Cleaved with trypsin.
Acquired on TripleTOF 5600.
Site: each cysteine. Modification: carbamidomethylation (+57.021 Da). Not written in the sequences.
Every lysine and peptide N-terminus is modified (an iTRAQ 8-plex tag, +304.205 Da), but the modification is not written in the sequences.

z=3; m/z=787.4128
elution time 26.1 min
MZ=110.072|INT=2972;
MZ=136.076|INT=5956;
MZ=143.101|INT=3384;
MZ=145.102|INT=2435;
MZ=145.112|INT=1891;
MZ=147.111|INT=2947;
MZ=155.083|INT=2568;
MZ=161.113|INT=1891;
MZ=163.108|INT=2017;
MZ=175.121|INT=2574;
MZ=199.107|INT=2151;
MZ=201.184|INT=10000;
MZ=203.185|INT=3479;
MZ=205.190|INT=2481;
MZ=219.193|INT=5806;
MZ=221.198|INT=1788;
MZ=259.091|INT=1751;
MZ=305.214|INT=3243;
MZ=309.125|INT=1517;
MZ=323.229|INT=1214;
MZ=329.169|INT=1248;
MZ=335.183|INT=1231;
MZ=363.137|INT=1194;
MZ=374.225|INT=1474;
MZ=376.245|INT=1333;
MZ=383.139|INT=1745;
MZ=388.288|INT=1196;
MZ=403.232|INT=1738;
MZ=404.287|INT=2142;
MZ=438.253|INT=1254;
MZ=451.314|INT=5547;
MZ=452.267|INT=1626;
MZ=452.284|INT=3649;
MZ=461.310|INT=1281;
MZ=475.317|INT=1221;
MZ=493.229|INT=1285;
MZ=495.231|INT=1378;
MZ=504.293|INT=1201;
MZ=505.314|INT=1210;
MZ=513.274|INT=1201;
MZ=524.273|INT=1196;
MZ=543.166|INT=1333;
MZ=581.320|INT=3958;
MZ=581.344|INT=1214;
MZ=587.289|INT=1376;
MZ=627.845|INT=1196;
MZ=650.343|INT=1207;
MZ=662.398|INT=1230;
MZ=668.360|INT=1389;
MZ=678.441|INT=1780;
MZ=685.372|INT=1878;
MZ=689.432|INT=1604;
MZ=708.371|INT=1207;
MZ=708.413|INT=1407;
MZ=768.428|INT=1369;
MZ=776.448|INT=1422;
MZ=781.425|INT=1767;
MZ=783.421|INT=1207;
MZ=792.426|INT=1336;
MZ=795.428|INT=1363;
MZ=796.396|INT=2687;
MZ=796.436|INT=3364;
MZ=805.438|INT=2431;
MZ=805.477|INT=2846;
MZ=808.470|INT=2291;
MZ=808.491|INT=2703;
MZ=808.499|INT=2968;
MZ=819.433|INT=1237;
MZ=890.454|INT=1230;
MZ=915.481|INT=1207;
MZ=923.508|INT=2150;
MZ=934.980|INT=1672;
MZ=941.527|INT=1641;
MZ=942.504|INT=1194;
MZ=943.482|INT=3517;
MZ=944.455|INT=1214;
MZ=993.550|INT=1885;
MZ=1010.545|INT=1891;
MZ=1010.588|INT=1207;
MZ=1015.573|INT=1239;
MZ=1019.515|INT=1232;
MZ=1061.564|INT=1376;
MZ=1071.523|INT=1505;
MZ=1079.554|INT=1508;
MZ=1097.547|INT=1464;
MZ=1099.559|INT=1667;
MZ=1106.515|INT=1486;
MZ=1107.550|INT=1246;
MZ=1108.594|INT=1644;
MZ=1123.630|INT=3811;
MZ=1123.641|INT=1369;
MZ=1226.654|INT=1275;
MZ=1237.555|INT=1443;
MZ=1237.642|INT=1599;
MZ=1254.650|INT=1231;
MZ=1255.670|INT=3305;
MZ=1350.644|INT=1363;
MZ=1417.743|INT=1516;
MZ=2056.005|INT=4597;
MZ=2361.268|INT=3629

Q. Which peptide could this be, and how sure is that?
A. FESQFYMISDSNKR [very strong, 99%]

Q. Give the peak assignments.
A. 175.121 -> y1; 808.491 -> y4; 923.508 -> y5; 1010.545 -> y6; 1123.641 -> y7; 627.845 -> y8^2; 1417.743 -> y9; 890.454 -> y12^2; 452.284 -> b1; 581.320 -> b2; 668.360 -> b3; 943.482 -> b5; 1350.644 -> b8; 1237.642 -> y8-NH3; 650.343 -> b3-H2O; 136.076 -> imm(Y); 305.214 -> tag ion

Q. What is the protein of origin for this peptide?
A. Tripeptidyl-peptidase 2 (Ahy_A09g042494, A0A445BG52), residues 977 to 990 (shared; other genes: 2).

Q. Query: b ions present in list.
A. b1, b2, b3, b5 and b8.

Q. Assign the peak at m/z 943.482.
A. The peak at m/z 943.482 belongs to b5, i.e. the first 5 residues (FESQF), charge 1+.

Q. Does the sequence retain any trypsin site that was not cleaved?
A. Yes, 1; the enzyme did not cut after K13.